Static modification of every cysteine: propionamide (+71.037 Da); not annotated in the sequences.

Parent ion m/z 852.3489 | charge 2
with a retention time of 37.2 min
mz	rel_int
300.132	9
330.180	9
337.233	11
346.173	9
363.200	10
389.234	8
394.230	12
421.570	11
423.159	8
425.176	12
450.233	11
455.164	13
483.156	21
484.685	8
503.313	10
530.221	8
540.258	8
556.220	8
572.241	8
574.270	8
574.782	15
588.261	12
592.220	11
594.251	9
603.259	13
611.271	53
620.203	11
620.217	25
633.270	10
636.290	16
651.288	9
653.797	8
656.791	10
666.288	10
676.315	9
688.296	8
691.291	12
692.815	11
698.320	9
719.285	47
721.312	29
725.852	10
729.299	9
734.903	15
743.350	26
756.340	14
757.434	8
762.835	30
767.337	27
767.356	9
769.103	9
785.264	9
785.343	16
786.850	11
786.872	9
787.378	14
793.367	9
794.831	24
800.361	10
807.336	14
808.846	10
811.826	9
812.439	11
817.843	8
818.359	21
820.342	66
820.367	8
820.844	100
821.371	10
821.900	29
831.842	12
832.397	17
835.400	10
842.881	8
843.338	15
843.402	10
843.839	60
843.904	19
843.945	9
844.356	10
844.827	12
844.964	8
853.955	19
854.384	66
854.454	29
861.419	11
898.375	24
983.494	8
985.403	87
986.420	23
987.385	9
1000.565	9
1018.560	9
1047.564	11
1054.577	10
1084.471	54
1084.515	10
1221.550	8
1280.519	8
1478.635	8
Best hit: DM[Oxidation]GYHVSMMADSTSR [secure, 99%]
Modifications: oxidation on M2; Chemical formula: C67H106N20O26S3; Calculated mass: 1702.6749 Da; Mass error: +4.9 ppm; Share of listed intensity explained: 46%; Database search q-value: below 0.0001; Residues the ladder does not order: A10-D11, T13-R15
Labelled peaks: 346.173 is y3-NH3, 363.200 is y3, 450.233 is y4, 455.164 is a4, 483.156 is b4, 484.685 is y9-NH3++, 556.220 is b5-CH4SO, 592.220 is a5, 611.271 is y11++, 620.217 is b5, 636.290 is y6, 691.291 is a6, 692.815 is y12++, 719.285 is b6, 721.312 is y13++, 762.835 is y14-CH4SO++, 767.337 is y7, 794.831 is y14++, 820.342 is precursor-CH4SO++, 820.844 is precursor-CH4SO++ isotope, 843.338 is precursor-H2O++, 843.839 is precursor-NH3++, 898.375 is y8, 985.403 is y9, 1084.471 is y10, 1221.550 is y11

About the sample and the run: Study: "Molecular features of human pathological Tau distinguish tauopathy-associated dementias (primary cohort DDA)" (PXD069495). The sample derives from Homo sapiens. The protease used was trypsin. Instrument for these spectra: timsTOF Pro.